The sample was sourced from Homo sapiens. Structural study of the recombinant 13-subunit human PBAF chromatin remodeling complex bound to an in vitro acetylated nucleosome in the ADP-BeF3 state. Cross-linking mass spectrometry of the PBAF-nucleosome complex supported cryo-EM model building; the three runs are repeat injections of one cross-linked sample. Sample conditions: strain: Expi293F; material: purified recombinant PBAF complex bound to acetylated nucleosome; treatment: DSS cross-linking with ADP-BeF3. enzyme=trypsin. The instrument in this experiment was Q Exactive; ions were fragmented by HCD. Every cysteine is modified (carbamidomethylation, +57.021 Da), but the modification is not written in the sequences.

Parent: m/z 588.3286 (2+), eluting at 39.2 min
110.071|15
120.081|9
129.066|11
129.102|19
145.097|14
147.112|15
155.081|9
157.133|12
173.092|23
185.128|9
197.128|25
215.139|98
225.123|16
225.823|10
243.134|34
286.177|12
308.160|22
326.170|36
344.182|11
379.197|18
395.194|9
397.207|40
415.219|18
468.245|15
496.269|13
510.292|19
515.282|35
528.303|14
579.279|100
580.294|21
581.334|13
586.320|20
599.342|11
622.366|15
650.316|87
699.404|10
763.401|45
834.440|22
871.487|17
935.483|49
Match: ALGPGGTPGPPVR
Confidence: less likely
Could also be: none close
Measured neutral mass: 1174.643 Da
Peak identities:
mz,ion
622.366,y_6
496.269,y_11++
185.128,b_2
763.401,y_8-NH3
157.133,a_2